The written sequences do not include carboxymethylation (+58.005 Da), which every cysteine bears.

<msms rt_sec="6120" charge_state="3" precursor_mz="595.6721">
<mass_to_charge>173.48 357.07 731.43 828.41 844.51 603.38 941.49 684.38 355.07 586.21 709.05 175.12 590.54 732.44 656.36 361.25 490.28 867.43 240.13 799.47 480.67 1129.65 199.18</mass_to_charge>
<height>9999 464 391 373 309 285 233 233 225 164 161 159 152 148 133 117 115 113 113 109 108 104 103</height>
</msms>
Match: EKGEVLGDILQLETLK (fairly high)
Modifications: none; Calculated mass: 1783.9931 Da; Error: +0.8 ppm; Intensity explained: 15%; Bond coverage: 7 of 15; Neutral mass: 1783.994 Da; Order taken from the database: E1-L6, G7-D8, T14-K16
Ion assignments:
240.13 → b(2)-H2O+
361.25 → y(3)+
490.28 → y(4)+
603.38 → y(5)+
656.36 → b(6)+
731.43 → y(6)+
828.41 → b(8)+
844.51 → y(7)+
941.49 → b(9)+
1129.65 → y(10)+

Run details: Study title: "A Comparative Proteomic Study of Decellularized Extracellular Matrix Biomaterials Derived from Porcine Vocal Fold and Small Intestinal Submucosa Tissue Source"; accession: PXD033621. Material from Sus scrofa was analysed. Sample details: material: vocal fold; treatment: decellularized. The digestion used trypsin. MS/MS acquired on Orbitrap Fusion.